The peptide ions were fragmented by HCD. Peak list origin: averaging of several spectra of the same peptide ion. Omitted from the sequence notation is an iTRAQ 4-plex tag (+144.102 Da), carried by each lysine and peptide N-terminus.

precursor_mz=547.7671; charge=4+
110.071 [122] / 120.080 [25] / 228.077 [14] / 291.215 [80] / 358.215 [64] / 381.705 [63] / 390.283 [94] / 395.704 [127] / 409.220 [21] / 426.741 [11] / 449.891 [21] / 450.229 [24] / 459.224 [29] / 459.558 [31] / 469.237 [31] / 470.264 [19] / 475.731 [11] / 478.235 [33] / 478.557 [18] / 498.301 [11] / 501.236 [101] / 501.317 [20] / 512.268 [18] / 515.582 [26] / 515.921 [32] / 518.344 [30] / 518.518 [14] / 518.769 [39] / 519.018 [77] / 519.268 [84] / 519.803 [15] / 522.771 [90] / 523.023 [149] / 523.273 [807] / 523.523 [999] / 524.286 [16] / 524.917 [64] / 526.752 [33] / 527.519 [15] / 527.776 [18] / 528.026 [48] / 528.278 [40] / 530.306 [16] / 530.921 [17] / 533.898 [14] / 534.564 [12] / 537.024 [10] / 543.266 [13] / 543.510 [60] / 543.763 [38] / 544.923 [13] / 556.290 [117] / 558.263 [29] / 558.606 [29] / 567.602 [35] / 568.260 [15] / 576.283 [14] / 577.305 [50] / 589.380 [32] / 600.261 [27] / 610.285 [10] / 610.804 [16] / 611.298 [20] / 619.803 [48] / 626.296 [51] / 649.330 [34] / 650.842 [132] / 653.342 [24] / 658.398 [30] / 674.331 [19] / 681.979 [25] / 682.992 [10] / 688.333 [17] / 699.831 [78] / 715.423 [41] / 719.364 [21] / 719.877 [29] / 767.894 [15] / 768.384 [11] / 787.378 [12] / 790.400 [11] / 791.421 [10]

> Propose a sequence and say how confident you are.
{"TYFPHFDVSHGS(ph)AQVK": "almost certain"}

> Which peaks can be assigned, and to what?
mz,ion
291.215,y1
390.283,y2
518.344,y3
589.380,y4
475.731,y7++
626.296,y10++
699.831,y11++
544.923,y13+++
409.220,b2
556.290,b3
653.342,b4
790.400,b5
395.704,b5++
469.237,b6++
526.752,b7++
576.283,b8++
619.803,b9++
688.333,b10++
459.224,b10+++
478.235,b11+++
533.898,b12+++
600.261,b14+++
501.317,y3-NH3
658.398,y5-H3PO4
715.423,y6-H3PO4
358.215,y6-H3PO4++
426.741,y7-H3PO4++
470.264,y8-H3PO4++
577.305,y10-H3PO4++
650.842,y11-H3PO4++
719.364,y12-H3PO4++
767.894,y13-H3PO4++
523.273,prec-H3PO4++++
543.266,prec-H2O++++
543.510,prec-NH3++++
110.071,immonium H
120.080,immonium F
459.558,b10+++ isotope
523.523,prec-H3PO4++++ isotope
543.763,prec-NH3++++ isotope
719.877,y12-H3PO4++ isotope
768.384,y13-H3PO4++ isotope

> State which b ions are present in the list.
b2, b3, b4, b5, b6, b7, b8, b9, b10, b11, b12 and b14.

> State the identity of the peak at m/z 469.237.
The ion observed at m/z 469.237 is b6++. It represents the first 6 residues (TYFPHF), charge 2+.